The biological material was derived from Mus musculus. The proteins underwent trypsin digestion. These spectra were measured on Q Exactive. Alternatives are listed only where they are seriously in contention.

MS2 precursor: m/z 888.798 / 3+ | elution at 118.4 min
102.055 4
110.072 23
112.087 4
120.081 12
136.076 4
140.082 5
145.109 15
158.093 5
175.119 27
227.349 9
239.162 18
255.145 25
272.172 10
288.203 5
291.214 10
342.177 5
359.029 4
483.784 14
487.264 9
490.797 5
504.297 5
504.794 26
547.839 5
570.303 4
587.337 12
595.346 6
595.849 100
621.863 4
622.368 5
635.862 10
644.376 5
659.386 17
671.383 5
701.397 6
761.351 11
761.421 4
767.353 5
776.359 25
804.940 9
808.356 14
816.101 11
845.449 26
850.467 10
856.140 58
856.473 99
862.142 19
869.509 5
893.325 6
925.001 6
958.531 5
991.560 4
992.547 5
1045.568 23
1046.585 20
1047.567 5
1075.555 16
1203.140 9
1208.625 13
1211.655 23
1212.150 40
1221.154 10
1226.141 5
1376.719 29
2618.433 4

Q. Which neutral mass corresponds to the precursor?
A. Subtract 1.00728 from the m/z and multiply the result by 3: 2663.372 Da.

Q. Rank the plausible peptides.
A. (+144.10)-K(+144.10)GSFSGRLS(+79.97)PAYSLGSLTGASPR
Confidence: very strong, 99%

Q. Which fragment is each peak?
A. 112.087 is imm R-NH3; 120.081 is imm F; 136.076 is imm Y; 145.109 is tag ion; 158.093 is y1-NH3; 175.119 is y1; 255.145 is y2-NH3; 272.172 is y2; 342.177 is y3-NH3; 487.264 is y5; 504.794 is b7(2+); 570.303 is y6-H2O; 595.849 is b9-H3PO4(2+); 644.376 is b10-H3PO4(2+); 701.397 is y7; 761.421 is b12-H3PO4(2+); 804.940 is b13-H3PO4(2+); 845.449 is y9; 856.140 is precursor-H3PO4(3+); 856.473 is precursor-H3PO4(3+) M+1; 958.531 is y10; 991.560 is b7-NH3; 1045.568 is y11; 1075.555 is y22-H3PO4(2+); 1208.625 is y12; 1376.719 is y14

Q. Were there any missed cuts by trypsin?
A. Cleavage did not occur after K1 and R7; the total is 2.

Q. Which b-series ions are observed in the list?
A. b7.

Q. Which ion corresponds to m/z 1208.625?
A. m/z 1208.625 is due to y12, that is, the last 12 residues (YSLGSLTGASPR), charge 1+.